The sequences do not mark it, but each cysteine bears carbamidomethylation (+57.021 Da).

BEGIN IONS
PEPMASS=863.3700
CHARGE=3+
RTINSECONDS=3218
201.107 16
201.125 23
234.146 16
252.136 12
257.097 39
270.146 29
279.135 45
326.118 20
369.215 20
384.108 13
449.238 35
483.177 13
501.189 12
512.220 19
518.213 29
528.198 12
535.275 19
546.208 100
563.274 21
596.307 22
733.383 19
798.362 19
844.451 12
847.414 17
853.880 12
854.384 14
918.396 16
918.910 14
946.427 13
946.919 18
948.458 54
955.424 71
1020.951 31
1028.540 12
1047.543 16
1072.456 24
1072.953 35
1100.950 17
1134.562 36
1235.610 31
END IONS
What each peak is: 955.424 -> y17²⁺ | 948.458 -> y8 | 1134.562 -> y10 | 449.238 -> y4 | 1020.951 -> y18²⁺ | 1235.610 -> y11 | 270.146 -> b3-H2O | 201.125 -> b2 | 596.307 -> y5 | 369.215 -> b4-H2O | 798.362 -> y14²⁺ | 946.919 -> y17-NH3²⁺ | 847.414 -> y7 | 1100.950 -> y19²⁺ | 918.396 -> y16-NH3²⁺ | 234.146 -> y2 | 854.384 -> y15-H2O²⁺ isotope | 946.427 -> y17-H2O²⁺ | 853.880 -> y15-H2O²⁺
Rank 1: LSSVCMGQEDNMTSVTNHFSQSK isolated at M+1
Chance of being right: 90%
PTMs: only the fixed ones
Monoisotopic mass: 2586.1149 Da
Protein's organism: Homo sapiens
Order taken from the database: L1-S2, S3-V4, G7-E9, D10-M12, S14-V15, N17-H18, S20-Q21, S22-K23

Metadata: The sample was prepared from Homo sapiens. The enzyme used for digestion was trypsin. The fragments were produced by HCD.